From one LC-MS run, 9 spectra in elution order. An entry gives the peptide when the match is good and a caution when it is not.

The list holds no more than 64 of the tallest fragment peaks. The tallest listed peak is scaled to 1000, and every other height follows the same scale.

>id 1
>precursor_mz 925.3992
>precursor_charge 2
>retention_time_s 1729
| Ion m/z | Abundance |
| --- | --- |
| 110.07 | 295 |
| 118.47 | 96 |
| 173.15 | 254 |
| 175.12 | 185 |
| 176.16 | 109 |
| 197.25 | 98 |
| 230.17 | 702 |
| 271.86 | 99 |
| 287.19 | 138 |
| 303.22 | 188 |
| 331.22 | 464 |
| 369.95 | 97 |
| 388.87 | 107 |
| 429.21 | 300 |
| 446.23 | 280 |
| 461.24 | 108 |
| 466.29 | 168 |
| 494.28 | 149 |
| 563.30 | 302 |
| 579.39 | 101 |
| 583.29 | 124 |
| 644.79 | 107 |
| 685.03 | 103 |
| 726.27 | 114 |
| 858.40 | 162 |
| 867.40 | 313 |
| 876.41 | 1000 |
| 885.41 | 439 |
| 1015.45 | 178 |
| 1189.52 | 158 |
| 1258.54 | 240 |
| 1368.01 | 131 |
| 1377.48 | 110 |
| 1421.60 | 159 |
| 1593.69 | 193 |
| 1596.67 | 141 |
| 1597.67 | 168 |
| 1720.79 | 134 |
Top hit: [TMT6plex]-TYS[Phospho]SSGSSGGSHPSSR
Confidence: fairly high
PTMs: a TMT 6/10/11-plex tag on the N-terminus and phosphorylation on S3; Precursor error: -0.2 ppm; Intensity explained: 60%; Bonds covered: 7 of 15; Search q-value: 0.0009; Species: Homo sapiens; Neutral mass: 1848.784 Da; Stretches of unproven order: G6-S11, P13-S15
Peaks accounted for: 110.07 Imm-H | 175.12 y1 | 230.17 intact tag | 303.22 a1 | 331.22 b1 | 429.21 y4-NH3 | 446.23 y4 | 466.29 a2 | 494.28 b2 | 563.30 b3-H3PO4 | 583.29 y5 | 876.41 precursor-H3PO4²⁺ | 1015.45 y11 | 1189.52 y13 | 1258.54 y14-H3PO4 | 1421.60 y15-H3PO4

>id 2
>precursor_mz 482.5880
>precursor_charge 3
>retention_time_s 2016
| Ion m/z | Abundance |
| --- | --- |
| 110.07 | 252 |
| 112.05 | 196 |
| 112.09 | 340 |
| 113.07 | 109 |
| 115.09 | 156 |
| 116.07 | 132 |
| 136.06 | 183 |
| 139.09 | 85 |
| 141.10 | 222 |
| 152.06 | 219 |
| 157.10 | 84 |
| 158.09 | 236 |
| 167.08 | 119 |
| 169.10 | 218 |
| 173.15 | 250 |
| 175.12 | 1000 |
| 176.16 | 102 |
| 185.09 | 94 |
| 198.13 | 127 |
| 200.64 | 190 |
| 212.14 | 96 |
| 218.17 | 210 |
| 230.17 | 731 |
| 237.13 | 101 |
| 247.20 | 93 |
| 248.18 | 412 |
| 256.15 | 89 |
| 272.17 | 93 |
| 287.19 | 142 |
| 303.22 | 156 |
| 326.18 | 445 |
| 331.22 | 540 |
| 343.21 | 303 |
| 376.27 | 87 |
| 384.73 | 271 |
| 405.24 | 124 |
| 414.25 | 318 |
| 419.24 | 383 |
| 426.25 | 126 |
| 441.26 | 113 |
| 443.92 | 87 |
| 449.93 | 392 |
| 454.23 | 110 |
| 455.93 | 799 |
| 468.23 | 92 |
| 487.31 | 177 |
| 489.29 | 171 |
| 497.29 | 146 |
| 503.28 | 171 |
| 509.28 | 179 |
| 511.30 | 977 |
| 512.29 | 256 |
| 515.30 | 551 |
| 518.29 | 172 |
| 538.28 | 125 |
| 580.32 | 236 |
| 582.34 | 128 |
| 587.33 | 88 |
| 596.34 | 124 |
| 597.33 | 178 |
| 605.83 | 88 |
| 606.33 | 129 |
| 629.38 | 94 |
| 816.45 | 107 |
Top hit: [TMT6plex]-TPSPRS[Phospho]PAPAR
Confidence: high
PTMs: a TMT 6/10/11-plex tag on the N-terminus and phosphorylation on S6; Precursor error: +2.1 ppm; Intensity explained: 58%; Bonds covered: 7 of 10; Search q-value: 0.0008; Species: Homo sapiens; Neutral mass: 1444.742 Da; Stretches of unproven order: P2-S3, P4-R5, P9-A10
Peaks accounted for: 112.09 Imm-R-NH3 | 141.10 int. PA-CO | 157.10 int. PS-CO | 158.09 y1-NH3 | 167.08 int. PS-H2O | 169.10 int. PA | 175.12 y1 | 185.09 int. PS | 230.17 intact tag | 256.15 y5²⁺ | 303.22 a1 | 326.18 y3-NH3 | 331.22 b1 | 343.21 y3 | 384.73 b5²⁺ | 414.25 y4 | 419.24 b6-H3PO4²⁺ | 449.93 precursor-H3PO4³⁺ | 468.23 b6²⁺ | 487.31 a3 | 497.29 b3-H2O | 503.28 b8-H3PO4²⁺ | 509.28 y10-H3PO4²⁺ | 511.30 y5 | 515.30 b3 | 580.32 y6-H3PO4 | 587.33 b10-H3PO4²⁺

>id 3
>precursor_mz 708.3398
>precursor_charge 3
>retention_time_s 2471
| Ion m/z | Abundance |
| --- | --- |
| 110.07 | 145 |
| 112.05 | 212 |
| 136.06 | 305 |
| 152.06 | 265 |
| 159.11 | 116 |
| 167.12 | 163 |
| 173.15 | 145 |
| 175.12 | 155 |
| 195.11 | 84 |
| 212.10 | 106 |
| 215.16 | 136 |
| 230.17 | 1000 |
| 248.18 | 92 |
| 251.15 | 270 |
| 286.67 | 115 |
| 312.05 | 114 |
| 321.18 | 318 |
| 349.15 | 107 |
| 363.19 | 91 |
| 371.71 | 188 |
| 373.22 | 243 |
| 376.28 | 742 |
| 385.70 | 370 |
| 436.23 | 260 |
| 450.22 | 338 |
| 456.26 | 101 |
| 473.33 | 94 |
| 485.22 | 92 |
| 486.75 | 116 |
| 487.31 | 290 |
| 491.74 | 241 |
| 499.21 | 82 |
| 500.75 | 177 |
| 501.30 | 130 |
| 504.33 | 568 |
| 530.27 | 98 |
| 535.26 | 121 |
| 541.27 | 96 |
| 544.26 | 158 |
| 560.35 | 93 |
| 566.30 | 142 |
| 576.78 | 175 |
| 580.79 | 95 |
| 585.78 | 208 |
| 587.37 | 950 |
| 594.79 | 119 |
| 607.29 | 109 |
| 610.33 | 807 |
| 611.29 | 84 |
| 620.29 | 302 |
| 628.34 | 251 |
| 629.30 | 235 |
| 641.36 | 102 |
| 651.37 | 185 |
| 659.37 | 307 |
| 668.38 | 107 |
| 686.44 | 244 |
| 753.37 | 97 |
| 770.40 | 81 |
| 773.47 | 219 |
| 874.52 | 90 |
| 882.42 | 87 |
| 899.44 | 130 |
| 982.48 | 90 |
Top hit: [TMT6plex]-RDAS[Phospho]EETSTSVM[Oxidation]QK[TMT6plex]
Confidence: high
PTMs: a TMT 6/10/11-plex tag on the N-terminus, phosphorylation on S4, oxidation on M12 and a TMT 6/10/11-plex tag on K14; Precursor error: -2.0 ppm; Intensity explained: 49%; Bonds covered: 6 of 13; Species: Homo sapiens; Neutral mass: 2121.998 Da; Stretches of unproven order: R1-D2, S4-E6, T7-V11
Peaks accounted for: 230.17 intact tag | 251.15 b2²⁺ | 286.67 b3²⁺ | 321.18 b4-H3PO4²⁺ | 376.28 y1 | 385.70 b5-H3PO4²⁺ | 450.22 b6-H3PO4²⁺ | 487.31 y2-NH3 | 499.21 b6²⁺ | 500.75 b7-H3PO4²⁺ | 501.30 b2 | 504.33 y2 | 544.26 b8-H3PO4²⁺ | 587.37 y3-CH4SO | 594.79 b9-H3PO4²⁺ | 641.36 b4-H3PO4 | 651.37 y3 | 686.44 y4-CH4SO | 770.40 b5-H3PO4 | 773.47 y5-CH4SO | 874.52 y6-CH4SO | 899.44 b6-H3PO4

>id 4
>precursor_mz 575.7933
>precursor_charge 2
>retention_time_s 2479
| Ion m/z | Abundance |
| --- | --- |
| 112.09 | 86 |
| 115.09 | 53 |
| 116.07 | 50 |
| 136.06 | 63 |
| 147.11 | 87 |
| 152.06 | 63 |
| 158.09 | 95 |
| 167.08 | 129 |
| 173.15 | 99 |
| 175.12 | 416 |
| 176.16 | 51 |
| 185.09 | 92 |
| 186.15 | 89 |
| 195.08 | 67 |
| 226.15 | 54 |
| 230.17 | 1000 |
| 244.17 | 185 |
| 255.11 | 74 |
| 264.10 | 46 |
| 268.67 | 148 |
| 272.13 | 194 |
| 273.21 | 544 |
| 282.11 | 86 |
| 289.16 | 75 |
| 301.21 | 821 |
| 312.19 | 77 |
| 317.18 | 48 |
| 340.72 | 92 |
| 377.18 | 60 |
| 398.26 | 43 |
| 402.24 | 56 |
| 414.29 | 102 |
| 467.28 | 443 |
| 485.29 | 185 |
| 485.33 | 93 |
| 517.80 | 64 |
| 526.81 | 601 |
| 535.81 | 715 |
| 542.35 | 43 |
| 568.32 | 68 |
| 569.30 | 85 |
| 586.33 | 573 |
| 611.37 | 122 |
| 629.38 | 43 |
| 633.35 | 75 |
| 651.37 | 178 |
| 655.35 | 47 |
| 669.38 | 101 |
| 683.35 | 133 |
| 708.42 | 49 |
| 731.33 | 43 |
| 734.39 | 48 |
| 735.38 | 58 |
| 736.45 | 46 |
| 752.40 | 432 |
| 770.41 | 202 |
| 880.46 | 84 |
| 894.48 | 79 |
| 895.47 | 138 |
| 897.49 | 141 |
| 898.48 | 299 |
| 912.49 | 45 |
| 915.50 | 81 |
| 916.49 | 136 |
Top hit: [TMT6plex]-APS[Phospho]PSINR
Confidence: high
PTMs: a TMT 6/10/11-plex tag on the N-terminus and phosphorylation on S3; Precursor error: -2.2 ppm; Intensity explained: 57%; Bonds covered: 6 of 7; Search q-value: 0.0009; Species: Homo sapiens; Neutral mass: 1149.572 Da; Stretches of unproven order: P4-S5
Peaks accounted for: 112.09 Imm-R-NH3 | 158.09 y1-NH3 | 167.08 int. PS-H2O | 175.12 y1 | 185.09 int. PS | 230.17 intact tag | 272.13 y2-NH3 | 273.21 a1 | 289.16 y2 | 301.21 b1 | 398.26 b2 | 402.24 y3 | 467.28 b3-H3PO4 | 526.81 precursor-H3PO4²⁺ | 568.32 y5-H2O | 569.30 y5-NH3 | 586.33 y5 | 651.37 b5-H3PO4 | 655.35 y6-H3PO4 | 731.33 b5-H2O | 752.40 y7-H3PO4

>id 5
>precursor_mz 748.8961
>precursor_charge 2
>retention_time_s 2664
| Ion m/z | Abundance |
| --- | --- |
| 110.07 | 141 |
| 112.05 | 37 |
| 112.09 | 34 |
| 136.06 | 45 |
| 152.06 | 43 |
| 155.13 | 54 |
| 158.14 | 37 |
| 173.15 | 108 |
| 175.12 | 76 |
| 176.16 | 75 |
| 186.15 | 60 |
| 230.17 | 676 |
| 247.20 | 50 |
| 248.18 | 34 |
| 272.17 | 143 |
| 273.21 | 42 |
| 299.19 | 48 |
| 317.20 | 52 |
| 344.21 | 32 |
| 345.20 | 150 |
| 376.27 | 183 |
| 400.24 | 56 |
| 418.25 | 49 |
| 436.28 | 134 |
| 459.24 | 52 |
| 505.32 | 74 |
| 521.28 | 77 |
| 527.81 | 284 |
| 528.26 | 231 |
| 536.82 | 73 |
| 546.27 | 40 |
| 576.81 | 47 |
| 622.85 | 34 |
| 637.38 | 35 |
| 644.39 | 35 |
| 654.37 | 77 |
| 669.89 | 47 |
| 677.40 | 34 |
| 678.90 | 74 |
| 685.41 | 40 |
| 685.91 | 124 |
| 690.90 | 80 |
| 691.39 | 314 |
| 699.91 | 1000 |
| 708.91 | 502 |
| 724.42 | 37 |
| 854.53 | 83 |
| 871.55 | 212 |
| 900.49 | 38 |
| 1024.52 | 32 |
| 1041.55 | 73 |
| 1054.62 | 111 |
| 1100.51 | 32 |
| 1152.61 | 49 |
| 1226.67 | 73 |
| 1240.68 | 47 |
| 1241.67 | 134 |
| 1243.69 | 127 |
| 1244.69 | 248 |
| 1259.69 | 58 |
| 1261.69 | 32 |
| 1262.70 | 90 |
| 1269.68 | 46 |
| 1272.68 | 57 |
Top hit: [TMT6plex]-DNS[Phospho]PLREK[TMT6plex]
Confidence: high
PTMs: a TMT 6/10/11-plex tag on the N-terminus, phosphorylation on S3 and a TMT 6/10/11-plex tag on K8; Precursor error: -1.7 ppm; Intensity explained: 46%; Bonds covered: 5 of 7; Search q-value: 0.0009; Species: Homo sapiens; Neutral mass: 1495.778 Da; Stretches of unproven order: P4-R6
Peaks accounted for: 112.09 Imm-R-NH3 | 230.17 intact tag | 317.20 a1 | 345.20 b1 | 376.27 y1 | 436.28 y5²⁺ | 459.24 b2 | 505.32 y2 | 527.81 y7-H3PO4²⁺ | 528.26 b3-H3PO4 | 644.39 y3-NH3 | 699.91 precursor-H3PO4²⁺ | 854.53 y5-NH3 | 871.55 y5 | 1054.62 y7-H3PO4

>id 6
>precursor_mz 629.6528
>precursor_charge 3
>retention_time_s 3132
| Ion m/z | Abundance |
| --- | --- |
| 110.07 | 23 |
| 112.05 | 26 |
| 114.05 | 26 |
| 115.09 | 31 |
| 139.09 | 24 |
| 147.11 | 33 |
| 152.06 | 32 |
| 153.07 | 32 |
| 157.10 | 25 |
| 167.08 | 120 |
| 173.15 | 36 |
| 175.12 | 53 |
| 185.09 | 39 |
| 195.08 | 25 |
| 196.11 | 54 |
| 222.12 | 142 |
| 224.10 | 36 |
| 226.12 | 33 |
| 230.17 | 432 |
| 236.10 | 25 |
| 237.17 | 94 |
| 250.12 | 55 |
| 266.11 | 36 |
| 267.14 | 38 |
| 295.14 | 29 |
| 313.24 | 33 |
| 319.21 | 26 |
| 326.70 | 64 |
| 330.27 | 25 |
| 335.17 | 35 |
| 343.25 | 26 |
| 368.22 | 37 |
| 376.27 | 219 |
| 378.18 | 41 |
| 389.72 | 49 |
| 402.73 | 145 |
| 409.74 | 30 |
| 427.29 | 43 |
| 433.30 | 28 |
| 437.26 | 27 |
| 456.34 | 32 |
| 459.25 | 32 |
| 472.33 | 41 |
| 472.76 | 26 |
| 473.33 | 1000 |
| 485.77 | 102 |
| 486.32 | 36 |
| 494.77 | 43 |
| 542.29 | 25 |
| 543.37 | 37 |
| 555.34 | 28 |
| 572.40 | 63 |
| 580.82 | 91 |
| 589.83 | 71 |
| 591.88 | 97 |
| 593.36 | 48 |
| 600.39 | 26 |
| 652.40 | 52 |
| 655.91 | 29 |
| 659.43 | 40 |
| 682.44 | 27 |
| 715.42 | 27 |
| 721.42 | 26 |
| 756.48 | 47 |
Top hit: [Acetyl]-ATS[Phospho]PQK[TMT6plex]S[Phospho]PSVPK[TMT6plex]
Confidence: medium
Other possibilities: [Acetyl]-AT[Phospho]SPQK[TMT6plex]S[Phospho]PSVPK[TMT6plex] (very low)
The site of the modification is ambiguous.
Species: Homo sapiens; Neutral mass: 1885.937 Da
Peaks accounted for, assuming the first: 114.05 b1 | 230.17 intact tag | 237.17 y2²⁺ | 376.27 y1 | 473.33 y2 | 572.40 y3 | 591.88 y7-H3PO4²⁺ | 655.91 y8-H3PO4²⁺ | 659.43 y4 | 756.48 y5

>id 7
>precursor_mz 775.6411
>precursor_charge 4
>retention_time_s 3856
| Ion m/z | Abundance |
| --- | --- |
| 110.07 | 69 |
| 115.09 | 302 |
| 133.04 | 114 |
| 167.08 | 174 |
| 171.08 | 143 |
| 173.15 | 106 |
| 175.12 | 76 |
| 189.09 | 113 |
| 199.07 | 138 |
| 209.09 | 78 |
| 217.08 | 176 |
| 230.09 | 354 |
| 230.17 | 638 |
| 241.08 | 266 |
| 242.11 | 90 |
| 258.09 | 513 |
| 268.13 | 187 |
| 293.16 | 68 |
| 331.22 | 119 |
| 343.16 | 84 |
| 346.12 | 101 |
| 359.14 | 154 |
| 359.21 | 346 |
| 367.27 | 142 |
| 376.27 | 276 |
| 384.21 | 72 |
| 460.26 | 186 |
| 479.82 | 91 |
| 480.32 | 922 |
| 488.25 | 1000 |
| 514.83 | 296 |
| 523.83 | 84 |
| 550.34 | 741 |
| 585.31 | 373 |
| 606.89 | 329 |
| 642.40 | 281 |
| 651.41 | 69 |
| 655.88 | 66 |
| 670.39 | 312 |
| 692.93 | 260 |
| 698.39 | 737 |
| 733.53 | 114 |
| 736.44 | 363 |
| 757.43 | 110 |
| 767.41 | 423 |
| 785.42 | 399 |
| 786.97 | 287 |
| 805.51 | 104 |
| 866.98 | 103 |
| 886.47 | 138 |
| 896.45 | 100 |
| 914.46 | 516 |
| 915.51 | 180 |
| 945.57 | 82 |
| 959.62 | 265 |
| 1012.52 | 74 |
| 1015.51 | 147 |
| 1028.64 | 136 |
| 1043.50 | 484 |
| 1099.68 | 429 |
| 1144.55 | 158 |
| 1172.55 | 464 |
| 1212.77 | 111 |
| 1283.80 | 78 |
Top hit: [TMT6plex]-EEPLSEEEPC[Carbamidomethyl]TSTAIAS[Phospho]PEK[TMT6plex]K[TMT6plex]
Confidence: high
PTMs: a TMT 6/10/11-plex tag on the N-terminus, carbamidomethylation on C10, phosphorylation on S17, a TMT 6/10/11-plex tag on K20 and a TMT 6/10/11-plex tag on K21; Precursor error: +0.4 ppm; Intensity explained: 87%; Bonds covered: 12 of 20; Species: Homo sapiens; Neutral mass: 3098.535 Da; Stretches of unproven order: P9-A14, I15-S17, P18-E19
Peaks accounted for: 133.04 Imm-C(cam) | 171.08 int. TS-H2O | 189.09 int. TS | 199.07 int. SE-H2O | 217.08 int. SE | 230.09 int. PC[Carbamidomethyl]-CO | 230.17 intact tag | 258.09 int. PC[Carbamidomethyl] | 331.22 a1 | 346.12 int. SEE | 359.14 int. PC[Carbamidomethyl]T | 359.21 b1 | 367.27 y2²⁺ | 376.27 y1 | 460.26 a2 | 480.32 y4²⁺ | 488.25 b2 | 514.83 y5-H3PO4²⁺ | 550.34 y6-H3PO4²⁺ | 585.31 b3 | 606.89 y7-H3PO4²⁺ | 642.40 y8-H3PO4²⁺ | 655.88 y7²⁺ | 670.39 a4 | 692.93 y9-H3PO4²⁺ | 698.39 b4 | 733.53 y2 | 736.44 y10-H3PO4²⁺ | 757.43 a5 | 767.41 b5-H2O | 785.42 b5 | 786.97 y11-H3PO4²⁺ | 866.98 y12-H3PO4²⁺ | 886.47 a6 | 896.45 b6-H2O | 914.46 b6 | 915.51 y13-H3PO4²⁺ | 959.62 y4 | 1015.51 a7 | 1028.64 y5-H3PO4 | 1043.50 b7 | 1099.68 y6-H3PO4 | 1144.55 a8 | 1172.55 b8 | 1212.77 y7-H3PO4 | 1283.80 y8-H3PO4

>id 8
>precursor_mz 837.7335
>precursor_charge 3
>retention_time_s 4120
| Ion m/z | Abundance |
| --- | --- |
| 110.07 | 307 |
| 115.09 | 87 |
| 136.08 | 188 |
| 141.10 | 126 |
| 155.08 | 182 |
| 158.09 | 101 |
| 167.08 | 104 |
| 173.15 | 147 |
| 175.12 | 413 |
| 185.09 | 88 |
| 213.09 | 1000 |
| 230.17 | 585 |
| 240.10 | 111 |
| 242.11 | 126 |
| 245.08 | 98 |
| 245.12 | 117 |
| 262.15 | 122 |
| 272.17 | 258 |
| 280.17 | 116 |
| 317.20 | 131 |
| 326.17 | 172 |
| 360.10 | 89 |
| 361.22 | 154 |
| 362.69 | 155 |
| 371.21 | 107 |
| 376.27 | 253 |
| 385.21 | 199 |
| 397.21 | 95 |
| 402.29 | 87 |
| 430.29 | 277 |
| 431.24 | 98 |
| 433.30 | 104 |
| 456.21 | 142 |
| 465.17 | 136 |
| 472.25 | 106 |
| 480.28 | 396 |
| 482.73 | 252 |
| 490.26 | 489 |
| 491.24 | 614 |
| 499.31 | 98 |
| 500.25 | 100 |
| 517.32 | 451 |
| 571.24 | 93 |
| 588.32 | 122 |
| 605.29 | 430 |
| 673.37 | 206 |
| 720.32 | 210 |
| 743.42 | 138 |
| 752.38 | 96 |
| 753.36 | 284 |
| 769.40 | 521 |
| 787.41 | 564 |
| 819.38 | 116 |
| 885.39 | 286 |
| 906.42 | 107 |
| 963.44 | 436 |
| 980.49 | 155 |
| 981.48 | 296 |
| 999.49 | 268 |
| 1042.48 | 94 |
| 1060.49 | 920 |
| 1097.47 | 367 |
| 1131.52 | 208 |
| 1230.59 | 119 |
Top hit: [TMT6plex]-SISS[Phospho]SNPDLAVAPGSVDDEVSR
Confidence: low
Other possibilities: [TMT6plex]-SISSS[Phospho]NPDLAVAPGSVDDEVSR (low)
The site of the modification is ambiguous.
Species: Homo sapiens; Neutral mass: 2510.179 Da
Peaks accounted for, assuming the first: 155.08 int. PG | 158.09 y1-NH3 | 175.12 y1 | 185.09 int. PD-CO | 213.09 int. PD | 230.17 intact tag | 242.11 int. PGS | 245.08 int. DE | 245.12 y2-NH3 | 262.15 y2 | 317.20 b1 | 326.17 int. PDL | 360.10 int. DDE | 361.22 y3 | 397.21 int. PDLA | 402.29 a2 | 430.29 b2 | 456.21 int. PGSVD | 472.25 y4-H2O | 490.26 y4 | 499.31 b3-H2O | 517.32 b3 | 571.24 int. PGSVDD | 605.29 y5 | 673.37 b5-H3PO4 | 720.32 y6 | 787.41 b6-H3PO4 | 819.38 y7 | 885.39 b6 | 906.42 y8 | 963.44 y9 | 999.49 b8-H3PO4 | 1042.48 y10-H2O | 1060.49 y10 | 1097.47 b8 | 1131.52 y11 | 1230.59 y12

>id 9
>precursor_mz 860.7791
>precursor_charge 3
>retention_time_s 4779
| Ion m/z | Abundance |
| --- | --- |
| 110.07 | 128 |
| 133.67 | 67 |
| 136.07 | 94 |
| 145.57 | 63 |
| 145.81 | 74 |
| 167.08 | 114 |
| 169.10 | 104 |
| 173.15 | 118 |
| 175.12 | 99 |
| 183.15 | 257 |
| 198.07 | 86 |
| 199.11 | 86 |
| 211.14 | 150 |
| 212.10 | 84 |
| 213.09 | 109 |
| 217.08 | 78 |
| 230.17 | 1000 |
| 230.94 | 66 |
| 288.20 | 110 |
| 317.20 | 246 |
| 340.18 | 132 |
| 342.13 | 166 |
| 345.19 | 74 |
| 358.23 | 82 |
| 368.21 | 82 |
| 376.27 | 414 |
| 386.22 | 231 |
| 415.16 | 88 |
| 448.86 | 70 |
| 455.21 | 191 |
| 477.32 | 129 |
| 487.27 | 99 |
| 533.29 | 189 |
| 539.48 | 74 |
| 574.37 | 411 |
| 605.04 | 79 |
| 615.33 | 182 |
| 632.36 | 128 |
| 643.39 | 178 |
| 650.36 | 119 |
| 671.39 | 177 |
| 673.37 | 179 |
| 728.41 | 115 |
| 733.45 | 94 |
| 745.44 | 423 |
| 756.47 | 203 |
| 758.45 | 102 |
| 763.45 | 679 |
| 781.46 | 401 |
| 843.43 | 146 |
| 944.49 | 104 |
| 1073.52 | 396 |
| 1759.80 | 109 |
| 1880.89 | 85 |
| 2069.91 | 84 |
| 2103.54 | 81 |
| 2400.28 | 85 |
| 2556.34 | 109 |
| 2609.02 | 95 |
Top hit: [TMT6plex]-QEQINTEPLEDTVLS[Phospho]PTK[TMT6plex]
Confidence: high
PTMs: a TMT 6/10/11-plex tag on the N-terminus, phosphorylation on S15 and a TMT 6/10/11-plex tag on K18; Precursor error: +0.7 ppm; Intensity explained: 28%; Bonds covered: 7 of 17; Species: Homo sapiens; Neutral mass: 2579.315 Da; Stretches of unproven order: N5-S15
Peaks accounted for: 230.17 intact tag | 358.23 b1 | 376.27 y1 | 477.32 y2 | 487.27 b2 | 574.37 y3 | 615.33 b3 | 643.39 y4-H3PO4 | 728.41 b4 | 756.47 y5-H3PO4

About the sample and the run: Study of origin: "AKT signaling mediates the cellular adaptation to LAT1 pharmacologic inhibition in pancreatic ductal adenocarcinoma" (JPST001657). The biological material was derived from Homo sapiens. Protease for the digest: trypsin. Instrument for these spectra: Q Exactive.